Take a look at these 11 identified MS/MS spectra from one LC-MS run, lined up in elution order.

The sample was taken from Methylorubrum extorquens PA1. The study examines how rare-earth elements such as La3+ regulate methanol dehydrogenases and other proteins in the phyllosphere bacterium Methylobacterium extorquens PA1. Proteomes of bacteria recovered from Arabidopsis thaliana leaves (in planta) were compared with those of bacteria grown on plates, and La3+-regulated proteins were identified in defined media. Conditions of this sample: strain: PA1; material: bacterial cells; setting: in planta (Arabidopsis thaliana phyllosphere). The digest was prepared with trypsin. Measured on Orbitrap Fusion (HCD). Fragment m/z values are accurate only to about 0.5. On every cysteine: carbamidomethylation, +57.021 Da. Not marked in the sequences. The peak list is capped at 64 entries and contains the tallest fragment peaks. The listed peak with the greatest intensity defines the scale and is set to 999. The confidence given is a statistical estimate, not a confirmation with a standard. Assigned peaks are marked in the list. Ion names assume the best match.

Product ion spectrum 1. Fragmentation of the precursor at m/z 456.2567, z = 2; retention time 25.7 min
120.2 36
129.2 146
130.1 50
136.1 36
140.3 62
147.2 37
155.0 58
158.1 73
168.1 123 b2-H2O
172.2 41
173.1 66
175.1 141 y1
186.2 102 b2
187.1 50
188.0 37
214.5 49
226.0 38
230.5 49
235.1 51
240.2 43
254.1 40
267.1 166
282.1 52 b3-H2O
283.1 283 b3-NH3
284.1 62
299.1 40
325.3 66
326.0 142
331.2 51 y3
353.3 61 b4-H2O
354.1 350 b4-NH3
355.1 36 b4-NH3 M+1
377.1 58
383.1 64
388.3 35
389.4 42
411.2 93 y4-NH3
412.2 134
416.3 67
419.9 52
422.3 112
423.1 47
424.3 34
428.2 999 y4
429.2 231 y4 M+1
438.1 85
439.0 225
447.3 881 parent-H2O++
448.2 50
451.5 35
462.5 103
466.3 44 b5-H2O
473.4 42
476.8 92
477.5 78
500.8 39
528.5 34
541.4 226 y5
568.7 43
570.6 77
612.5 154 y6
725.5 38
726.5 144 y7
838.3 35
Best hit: QGNALPGVR [almost certain, 99%]
Mods: none | Theoretical neutral mass: 910.4985 Da | Precursor mass error: +0.4 ppm

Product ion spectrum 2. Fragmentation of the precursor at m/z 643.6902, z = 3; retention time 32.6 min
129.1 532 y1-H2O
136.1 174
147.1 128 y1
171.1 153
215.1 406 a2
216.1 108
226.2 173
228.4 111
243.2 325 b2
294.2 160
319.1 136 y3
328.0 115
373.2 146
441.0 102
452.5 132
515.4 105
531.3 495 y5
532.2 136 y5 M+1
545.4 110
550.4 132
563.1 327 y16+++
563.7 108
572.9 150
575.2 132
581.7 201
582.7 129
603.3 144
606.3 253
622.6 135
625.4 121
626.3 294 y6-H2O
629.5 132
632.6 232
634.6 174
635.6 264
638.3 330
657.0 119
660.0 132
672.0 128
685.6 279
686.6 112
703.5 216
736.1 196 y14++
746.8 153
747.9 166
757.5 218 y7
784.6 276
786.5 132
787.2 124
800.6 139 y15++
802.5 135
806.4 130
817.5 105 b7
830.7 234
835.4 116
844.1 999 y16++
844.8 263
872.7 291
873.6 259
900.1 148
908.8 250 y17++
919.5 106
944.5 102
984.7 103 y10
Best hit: IESEEKTKGGIIIPDTAK [almost certain, 99%]
Mods: none | Theoretical neutral mass: 1928.0466 Da | Precursor mass error: +1.1 ppm

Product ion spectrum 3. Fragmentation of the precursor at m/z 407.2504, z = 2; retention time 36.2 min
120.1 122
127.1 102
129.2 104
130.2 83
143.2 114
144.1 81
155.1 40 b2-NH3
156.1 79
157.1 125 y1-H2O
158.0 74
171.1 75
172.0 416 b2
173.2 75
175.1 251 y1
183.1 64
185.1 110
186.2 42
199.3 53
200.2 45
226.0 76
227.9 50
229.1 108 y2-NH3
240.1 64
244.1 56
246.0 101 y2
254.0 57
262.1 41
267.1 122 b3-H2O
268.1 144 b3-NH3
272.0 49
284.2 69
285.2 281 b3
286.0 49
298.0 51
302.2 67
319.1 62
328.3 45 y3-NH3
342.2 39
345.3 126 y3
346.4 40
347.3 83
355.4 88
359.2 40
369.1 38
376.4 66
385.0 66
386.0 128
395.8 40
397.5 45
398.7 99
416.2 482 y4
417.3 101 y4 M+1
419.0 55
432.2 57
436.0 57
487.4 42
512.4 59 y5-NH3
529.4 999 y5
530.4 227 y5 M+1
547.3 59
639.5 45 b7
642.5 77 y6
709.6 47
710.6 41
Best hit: NGILAVAR [almost certain, 99%]
Mods: none | Theoretical neutral mass: 812.4868 Da | Precursor mass error: -0.7 ppm

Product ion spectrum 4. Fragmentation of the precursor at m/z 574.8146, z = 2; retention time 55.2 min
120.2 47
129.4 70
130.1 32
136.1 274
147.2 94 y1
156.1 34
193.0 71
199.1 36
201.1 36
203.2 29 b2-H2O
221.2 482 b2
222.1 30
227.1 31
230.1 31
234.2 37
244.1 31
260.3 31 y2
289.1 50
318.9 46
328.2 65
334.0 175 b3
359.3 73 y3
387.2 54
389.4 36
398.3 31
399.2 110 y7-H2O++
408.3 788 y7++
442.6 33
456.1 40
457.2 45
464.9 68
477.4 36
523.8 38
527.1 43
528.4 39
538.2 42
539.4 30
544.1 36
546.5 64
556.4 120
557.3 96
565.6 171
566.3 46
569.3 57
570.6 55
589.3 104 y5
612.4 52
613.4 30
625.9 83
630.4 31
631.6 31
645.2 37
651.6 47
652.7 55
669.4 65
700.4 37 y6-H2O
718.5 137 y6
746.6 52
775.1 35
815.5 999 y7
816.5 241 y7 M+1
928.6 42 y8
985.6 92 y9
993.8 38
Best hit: YGLPETEVLK [almost certain, 99%]
Mods: none | Theoretical neutral mass: 1147.6125 Da | Precursor mass error: +1.9 ppm

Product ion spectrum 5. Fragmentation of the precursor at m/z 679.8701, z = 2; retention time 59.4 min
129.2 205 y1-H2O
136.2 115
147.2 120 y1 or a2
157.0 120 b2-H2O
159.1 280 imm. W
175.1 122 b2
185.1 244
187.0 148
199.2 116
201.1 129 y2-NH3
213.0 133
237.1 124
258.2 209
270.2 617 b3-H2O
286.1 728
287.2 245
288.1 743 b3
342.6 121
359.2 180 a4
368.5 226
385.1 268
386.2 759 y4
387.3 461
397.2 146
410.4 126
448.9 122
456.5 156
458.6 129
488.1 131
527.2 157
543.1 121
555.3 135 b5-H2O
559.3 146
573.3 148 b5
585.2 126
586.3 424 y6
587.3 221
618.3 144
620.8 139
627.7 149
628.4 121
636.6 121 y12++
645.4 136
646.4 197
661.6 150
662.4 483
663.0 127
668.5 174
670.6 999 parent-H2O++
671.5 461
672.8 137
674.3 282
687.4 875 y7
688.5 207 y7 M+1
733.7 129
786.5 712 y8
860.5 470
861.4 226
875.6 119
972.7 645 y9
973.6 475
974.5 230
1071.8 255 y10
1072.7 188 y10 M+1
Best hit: SSLVWVTAEPAAK [almost certain, 99%]
Mods: none | Theoretical neutral mass: 1357.7242 Da | Precursor mass error: +1.1 ppm

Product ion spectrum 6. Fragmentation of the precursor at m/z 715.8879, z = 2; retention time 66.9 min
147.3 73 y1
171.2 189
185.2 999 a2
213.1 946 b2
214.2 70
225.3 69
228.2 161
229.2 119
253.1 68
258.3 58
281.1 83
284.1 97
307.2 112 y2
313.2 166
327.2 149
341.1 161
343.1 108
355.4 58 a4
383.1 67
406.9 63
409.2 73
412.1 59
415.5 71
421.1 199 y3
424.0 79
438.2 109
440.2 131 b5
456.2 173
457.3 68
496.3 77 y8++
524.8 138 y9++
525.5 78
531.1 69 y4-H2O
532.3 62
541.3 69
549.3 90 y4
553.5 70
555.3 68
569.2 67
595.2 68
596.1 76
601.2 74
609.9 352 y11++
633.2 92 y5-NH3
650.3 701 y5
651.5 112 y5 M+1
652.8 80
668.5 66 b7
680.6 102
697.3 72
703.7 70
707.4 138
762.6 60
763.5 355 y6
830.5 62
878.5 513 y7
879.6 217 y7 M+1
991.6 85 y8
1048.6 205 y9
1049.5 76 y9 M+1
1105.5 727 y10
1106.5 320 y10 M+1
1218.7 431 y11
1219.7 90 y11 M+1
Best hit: LVIGGLDITQNCK [almost certain, 99%]
Mods: only the fixed ones | Theoretical neutral mass: 1429.7599 Da | Precursor mass error: +0.9 ppm

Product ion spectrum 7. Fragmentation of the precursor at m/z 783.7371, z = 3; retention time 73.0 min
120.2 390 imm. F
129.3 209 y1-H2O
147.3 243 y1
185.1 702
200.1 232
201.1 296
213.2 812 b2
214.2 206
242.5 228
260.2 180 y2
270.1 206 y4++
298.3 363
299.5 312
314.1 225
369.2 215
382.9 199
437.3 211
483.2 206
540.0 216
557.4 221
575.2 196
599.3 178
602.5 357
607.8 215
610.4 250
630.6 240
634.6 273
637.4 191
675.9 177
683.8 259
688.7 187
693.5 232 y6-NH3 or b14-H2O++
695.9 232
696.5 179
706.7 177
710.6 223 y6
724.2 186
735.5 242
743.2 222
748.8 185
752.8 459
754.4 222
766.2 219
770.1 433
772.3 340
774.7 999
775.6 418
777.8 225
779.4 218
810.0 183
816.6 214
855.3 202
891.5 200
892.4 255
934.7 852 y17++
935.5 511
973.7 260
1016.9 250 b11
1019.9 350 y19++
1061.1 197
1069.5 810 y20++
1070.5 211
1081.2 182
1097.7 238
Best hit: VIVGISGGEFGVQCHVTAYDLK [almost certain, 99%]
Mods: only the fixed ones | Theoretical neutral mass: 2348.1835 Da | Precursor mass error: +2.6 ppm

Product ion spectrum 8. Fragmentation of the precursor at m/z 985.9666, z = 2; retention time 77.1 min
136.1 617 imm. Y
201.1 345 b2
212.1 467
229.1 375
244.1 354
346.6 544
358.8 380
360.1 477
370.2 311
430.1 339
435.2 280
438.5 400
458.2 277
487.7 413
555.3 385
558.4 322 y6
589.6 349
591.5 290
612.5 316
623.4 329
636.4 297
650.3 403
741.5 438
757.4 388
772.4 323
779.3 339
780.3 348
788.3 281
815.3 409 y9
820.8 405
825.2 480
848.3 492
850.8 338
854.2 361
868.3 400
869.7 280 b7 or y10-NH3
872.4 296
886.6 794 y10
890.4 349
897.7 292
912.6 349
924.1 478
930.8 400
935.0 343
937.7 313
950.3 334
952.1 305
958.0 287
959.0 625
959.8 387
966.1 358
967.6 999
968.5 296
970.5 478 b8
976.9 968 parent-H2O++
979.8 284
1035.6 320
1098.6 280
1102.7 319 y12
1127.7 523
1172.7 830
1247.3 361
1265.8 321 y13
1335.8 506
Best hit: AEPNFFYTDAAGEAAGLAR [almost certain, 99%]
Mods: none | Theoretical neutral mass: 1969.9170 Da | Precursor mass error: +0.8 ppm

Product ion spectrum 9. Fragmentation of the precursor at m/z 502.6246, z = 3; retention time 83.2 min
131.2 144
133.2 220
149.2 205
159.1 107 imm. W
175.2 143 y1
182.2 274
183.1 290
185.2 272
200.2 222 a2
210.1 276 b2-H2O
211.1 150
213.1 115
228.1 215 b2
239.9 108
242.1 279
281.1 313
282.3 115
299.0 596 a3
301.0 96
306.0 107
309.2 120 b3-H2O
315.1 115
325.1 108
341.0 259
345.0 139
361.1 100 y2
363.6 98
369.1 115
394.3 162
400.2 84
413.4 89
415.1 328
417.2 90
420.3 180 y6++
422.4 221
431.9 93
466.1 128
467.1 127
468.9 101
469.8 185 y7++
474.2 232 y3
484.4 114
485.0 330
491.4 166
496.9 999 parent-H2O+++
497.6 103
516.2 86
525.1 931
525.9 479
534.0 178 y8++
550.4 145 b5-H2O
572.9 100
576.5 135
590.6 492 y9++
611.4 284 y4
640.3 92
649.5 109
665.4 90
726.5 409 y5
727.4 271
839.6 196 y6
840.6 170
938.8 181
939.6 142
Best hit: QVVLQVLDHLWR [almost certain, 99%]
Mods: none | Theoretical neutral mass: 1504.8514 Da | Precursor mass error: +0.4 ppm

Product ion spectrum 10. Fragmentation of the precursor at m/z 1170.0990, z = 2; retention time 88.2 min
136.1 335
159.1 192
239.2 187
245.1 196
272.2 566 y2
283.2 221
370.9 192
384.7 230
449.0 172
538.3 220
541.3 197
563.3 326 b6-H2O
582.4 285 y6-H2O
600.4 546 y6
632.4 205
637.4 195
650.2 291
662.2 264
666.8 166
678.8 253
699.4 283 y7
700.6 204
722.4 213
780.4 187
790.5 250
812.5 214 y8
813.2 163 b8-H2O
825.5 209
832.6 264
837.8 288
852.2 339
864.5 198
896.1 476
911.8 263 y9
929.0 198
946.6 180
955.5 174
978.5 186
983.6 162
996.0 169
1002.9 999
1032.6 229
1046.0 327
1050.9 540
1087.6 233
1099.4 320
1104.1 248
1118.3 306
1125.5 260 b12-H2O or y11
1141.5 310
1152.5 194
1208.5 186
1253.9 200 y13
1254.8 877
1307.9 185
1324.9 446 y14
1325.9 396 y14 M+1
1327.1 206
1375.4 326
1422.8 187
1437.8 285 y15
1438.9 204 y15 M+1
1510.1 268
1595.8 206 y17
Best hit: YSGASDYSAIAGADVVIVTAGVPR [highly likely, 90%]
Mods: none | Theoretical neutral mass: 2338.1805 Da | Precursor mass error: +1.3 ppm

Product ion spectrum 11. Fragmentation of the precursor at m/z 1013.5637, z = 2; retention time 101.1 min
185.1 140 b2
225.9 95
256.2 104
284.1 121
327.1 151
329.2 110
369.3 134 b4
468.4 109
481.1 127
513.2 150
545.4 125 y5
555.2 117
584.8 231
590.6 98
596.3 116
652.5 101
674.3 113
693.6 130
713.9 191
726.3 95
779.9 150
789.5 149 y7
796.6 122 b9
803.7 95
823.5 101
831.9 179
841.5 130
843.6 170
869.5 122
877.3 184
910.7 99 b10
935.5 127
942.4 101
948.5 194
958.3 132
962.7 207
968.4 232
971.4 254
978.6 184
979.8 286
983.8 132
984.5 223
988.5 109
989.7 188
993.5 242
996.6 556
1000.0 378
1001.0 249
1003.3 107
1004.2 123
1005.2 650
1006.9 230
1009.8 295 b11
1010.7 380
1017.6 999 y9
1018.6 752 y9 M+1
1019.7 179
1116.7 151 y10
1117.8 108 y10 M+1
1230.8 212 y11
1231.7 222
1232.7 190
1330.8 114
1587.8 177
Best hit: LALAAGEAVNVPMPFASVLR [highly likely, 90%]
Mods: none | Theoretical neutral mass: 2025.1081 Da | Precursor mass error: +2.3 ppm